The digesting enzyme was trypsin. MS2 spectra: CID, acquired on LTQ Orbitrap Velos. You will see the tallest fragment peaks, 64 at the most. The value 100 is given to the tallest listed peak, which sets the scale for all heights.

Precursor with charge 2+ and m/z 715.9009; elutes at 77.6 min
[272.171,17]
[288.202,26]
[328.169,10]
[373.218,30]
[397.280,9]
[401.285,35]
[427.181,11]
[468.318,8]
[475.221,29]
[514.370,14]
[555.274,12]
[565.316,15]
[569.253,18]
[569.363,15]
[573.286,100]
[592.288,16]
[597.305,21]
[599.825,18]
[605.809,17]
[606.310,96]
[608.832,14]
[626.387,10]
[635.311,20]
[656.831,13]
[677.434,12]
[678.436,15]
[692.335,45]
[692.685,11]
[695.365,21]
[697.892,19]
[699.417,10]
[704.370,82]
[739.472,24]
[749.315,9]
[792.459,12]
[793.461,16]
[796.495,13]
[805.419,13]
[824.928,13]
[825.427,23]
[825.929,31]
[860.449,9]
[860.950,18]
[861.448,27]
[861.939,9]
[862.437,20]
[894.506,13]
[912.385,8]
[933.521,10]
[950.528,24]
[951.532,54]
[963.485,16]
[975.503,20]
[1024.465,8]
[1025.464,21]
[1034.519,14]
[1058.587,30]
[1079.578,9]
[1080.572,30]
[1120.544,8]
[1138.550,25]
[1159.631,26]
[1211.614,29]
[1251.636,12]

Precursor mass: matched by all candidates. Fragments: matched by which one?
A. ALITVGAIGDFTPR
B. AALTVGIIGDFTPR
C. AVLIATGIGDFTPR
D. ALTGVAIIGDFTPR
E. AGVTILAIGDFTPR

Answer: C
Matched b and y ions per candidate: 10 for A, 10 for B, 16 for C, 10 for D and 10 for E.

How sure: confident, 99%
Identified fragments: 272.171 [y2]; 373.218 [y3]; 635.311 [y5]; 692.335 [y6]; 805.419 [y7]; 862.437 [y8]; 963.485 [y9]; 1034.519 [y10]; 397.280 [b4]; 468.318 [b5]; 569.363 [b6]; 626.387 [b7]; 739.472 [b8]; 796.495 [b9]; 1058.587 [b11]; 1159.631 [b12]